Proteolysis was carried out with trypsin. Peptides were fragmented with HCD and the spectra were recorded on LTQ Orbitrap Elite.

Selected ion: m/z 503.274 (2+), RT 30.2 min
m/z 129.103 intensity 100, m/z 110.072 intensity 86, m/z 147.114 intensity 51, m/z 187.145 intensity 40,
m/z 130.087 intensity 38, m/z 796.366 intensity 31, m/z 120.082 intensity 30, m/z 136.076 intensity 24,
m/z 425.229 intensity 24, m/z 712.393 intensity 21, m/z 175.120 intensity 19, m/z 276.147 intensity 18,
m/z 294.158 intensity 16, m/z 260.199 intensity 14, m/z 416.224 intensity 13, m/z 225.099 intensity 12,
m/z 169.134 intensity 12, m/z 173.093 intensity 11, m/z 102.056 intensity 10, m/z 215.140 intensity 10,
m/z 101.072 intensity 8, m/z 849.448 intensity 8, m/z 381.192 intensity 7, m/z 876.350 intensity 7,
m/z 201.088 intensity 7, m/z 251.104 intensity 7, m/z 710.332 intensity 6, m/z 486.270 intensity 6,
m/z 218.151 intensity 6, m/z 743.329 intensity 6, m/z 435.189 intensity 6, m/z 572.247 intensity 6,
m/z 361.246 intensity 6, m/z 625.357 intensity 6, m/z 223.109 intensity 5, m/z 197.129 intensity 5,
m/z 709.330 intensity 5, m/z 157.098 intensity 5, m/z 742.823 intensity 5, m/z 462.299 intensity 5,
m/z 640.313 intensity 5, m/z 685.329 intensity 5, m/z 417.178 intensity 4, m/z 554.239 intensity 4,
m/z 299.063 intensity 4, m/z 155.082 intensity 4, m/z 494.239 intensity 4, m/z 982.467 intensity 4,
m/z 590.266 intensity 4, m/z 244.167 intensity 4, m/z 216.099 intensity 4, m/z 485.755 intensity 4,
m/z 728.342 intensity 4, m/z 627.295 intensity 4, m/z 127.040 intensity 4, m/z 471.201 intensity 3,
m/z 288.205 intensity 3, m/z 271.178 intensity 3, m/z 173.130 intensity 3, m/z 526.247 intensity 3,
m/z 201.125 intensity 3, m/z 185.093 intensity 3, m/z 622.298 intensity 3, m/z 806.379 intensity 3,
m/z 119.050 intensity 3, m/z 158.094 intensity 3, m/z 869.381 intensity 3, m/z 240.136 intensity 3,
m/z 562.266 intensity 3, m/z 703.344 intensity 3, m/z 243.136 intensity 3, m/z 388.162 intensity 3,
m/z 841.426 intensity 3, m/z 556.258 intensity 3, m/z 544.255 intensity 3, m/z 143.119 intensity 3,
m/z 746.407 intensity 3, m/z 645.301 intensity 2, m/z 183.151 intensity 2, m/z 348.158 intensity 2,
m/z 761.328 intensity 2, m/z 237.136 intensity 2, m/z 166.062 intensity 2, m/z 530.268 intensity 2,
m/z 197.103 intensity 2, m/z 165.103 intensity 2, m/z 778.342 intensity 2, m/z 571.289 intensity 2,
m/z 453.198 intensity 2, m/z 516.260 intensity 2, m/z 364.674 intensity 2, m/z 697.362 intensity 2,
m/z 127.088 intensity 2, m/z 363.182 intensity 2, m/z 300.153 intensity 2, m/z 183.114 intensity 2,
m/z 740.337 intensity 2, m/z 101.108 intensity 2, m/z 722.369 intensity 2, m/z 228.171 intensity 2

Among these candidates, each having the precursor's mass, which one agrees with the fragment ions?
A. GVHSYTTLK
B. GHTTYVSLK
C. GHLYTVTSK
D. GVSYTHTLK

Which one? A, GVHSYTTLK. In terms of matched b and y ions, the counts are 13 for A, 2 for B, 1 for C and 7 for D.

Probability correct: 99%
Explained peaks: 129.103 -> a2, 110.072 -> immonium H, 147.114 -> y1, 187.145 -> int(TL-CO), 130.087 -> y1-NH3, 136.076 -> immonium Y, 425.229 -> y7++, 712.393 -> y6, 276.147 -> b3-H2O, 294.158 -> b3, 260.199 -> y2, 416.224 -> y7-H2O++, 225.099 -> int(HS), 215.140 -> int(TL), 849.448 -> y7, 381.192 -> b4, 251.104 -> int(SY), 361.246 -> y3, 625.357 -> y5, 223.109 -> int(SY-CO), 197.129 -> int(TL-H2O), 157.098 -> b2, 462.299 -> y4, 728.342 -> b7-H2O, 627.295 -> b6-H2O, 526.247 -> b5-H2O, 388.162 -> int(HSY), 841.426 -> b8-H2O, 544.255 -> b5, 645.301 -> b6, 237.136 -> int(VH), 197.103 -> int(HS-CO), 453.198 -> int(SYTT), 516.260 -> a5, 364.674 -> b7-H2O++, 363.182 -> b4-H2O, 101.108 -> immonium K